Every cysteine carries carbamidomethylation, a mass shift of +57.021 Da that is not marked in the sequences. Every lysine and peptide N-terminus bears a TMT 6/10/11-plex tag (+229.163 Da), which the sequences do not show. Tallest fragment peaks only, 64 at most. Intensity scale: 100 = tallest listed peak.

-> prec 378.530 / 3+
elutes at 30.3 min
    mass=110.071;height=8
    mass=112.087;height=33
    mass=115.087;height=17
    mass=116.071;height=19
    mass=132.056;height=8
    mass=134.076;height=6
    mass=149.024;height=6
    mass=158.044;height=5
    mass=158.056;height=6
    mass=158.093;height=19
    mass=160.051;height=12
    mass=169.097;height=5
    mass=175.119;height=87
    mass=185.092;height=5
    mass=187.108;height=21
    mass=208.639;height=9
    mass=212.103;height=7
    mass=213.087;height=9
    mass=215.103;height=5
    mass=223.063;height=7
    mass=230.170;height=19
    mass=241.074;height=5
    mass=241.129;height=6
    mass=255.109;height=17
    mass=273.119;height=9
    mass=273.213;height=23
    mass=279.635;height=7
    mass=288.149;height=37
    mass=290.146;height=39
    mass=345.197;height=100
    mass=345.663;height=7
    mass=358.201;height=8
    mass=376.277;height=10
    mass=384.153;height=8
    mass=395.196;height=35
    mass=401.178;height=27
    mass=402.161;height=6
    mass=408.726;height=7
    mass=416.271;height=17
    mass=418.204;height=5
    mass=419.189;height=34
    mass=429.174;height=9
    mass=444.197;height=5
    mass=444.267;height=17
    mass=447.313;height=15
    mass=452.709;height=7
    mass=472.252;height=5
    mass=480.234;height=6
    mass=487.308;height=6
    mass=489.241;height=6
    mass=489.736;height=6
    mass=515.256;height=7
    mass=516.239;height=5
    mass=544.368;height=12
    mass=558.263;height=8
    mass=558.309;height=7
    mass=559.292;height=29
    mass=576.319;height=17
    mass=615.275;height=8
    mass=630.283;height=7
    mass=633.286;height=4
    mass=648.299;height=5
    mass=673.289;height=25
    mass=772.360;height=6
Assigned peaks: 345.20 -> b(1)+, 175.12 -> y(1)+, 290.15 -> y(2)+, 288.15 -> y(4)++, 395.20 -> y(6)++, 419.19 -> y(3)+, 112.09 -> Imm-R-NH3, 559.29 -> b(3)+, 401.18 -> y(3)-H2O+, 673.29 -> y(5)-NH3+, 187.11 -> int. VD-CO, 158.09 -> y(1)-NH3+, 230.17 -> cleaved tag, 416.27 -> a(2)+, 444.27 -> b(2)+, 273.12 -> y(2)-NH3+, 558.26 -> y(4)-NH3+, 358.20 -> b(4)++, 279.64 -> y(4)-NH3++, 345.66 -> y(5)++, 480.23 -> b(6)++, 402.16 -> y(3)-NH3+, 772.36 -> y(6)-NH3+, 215.10 -> int. VD
Rank 1: DVDREDR (prob. 0.99)
Modified residues: only the fixed ones
Molecular formula: C42[13C]4H77N14[15N]O18
Calculated monoisotopic mass: 1132.5676 Da
Share of listed intensity explained: 64%
Bonds covered: 6 of 6
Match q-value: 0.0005
Source protein: Eukaryotic translation initiation factor 3 subunit A (EIF3A, Q14152)
Location: 1232-1238
Precursor neutral mass: 1132.568 Da

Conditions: Sample organism: Homo sapiens. Experimental condition: strain: KKU-055; material: biliary tract cancer cells; extract: whole proteome. Digestion enzyme: trypsin. Instrument | Q Exactive.